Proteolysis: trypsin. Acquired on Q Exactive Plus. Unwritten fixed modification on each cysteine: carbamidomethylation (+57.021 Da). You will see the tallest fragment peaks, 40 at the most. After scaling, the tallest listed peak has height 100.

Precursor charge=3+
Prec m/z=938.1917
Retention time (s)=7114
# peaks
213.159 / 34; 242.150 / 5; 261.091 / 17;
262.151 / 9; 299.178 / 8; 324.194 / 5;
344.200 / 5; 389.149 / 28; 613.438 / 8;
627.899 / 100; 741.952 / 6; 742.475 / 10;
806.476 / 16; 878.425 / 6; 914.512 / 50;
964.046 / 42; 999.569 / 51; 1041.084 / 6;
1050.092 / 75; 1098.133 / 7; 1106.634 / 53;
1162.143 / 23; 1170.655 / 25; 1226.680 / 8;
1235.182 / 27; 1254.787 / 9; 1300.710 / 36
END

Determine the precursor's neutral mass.
Evaluating 3 × (m/z − 1.00728) gives 2811.553 Da.

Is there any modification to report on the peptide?
No.

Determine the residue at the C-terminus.
Arginine (R)

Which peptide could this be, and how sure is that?
1. VLMEQLTAVSEELDVRKEEVLILR (99%)

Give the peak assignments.
213.159 (b2), 242.150 (int. QL), 261.091 (int. ME), 344.200 (b3), 389.149 (int. MEQ), 613.438 (y5), 627.899 (y10²⁺), 741.952 (y12²⁺), 742.475 (y6), 806.476 (y13²⁺), 914.512 (y15²⁺), 964.046 (y16²⁺), 999.569 (y17²⁺), 1041.084 (y18-H2O²⁺), 1050.092 (y18²⁺), 1106.634 (y19²⁺), 1162.143 (y20-NH3²⁺), 1170.655 (y20²⁺), 1226.680 (y21-NH3²⁺), 1235.182 (y21²⁺), 1254.787 (y10), 1300.710 (y22²⁺)